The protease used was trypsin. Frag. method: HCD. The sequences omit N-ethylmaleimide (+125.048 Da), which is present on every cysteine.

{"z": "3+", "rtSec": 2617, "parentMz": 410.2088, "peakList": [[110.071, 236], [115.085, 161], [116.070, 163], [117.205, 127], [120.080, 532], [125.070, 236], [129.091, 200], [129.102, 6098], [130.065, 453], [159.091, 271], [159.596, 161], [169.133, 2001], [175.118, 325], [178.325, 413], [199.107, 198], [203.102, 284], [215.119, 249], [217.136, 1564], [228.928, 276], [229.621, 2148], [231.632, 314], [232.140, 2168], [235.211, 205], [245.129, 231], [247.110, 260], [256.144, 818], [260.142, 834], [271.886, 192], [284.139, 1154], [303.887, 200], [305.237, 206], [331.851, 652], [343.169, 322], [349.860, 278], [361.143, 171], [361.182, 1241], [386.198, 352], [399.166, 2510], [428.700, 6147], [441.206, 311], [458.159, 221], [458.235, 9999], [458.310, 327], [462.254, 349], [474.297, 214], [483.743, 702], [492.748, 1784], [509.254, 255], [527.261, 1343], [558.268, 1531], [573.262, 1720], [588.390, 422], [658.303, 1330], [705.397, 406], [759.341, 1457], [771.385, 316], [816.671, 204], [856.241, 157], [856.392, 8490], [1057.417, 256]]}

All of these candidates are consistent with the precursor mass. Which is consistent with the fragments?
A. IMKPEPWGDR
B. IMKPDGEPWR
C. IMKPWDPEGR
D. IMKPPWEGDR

Chosen: C (IMKPWDPEGR).

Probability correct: 99%
Ion assignments:
- y4, 458.235
- y7, 856.392
- y7^2+, 428.700
- int PWD, 399.166
- y2, 232.140
- y4^2+, 229.621
- y8^2+, 492.748
- y5, 573.262
- a2, 217.136
- y9^2+, 558.268
- y6, 759.341
- int KPWD, 527.261
- y3, 361.182
- int PW, 284.139
- int MK, 260.142
- int PW-CO, 256.144
- y8-H2O^2+, 483.743
- b6^2+, 386.198
- y1, 175.118
- y3-H2O, 343.169
- b6, 771.385
- y4-NH3, 441.206
- imm W, 159.091
- b2, 245.129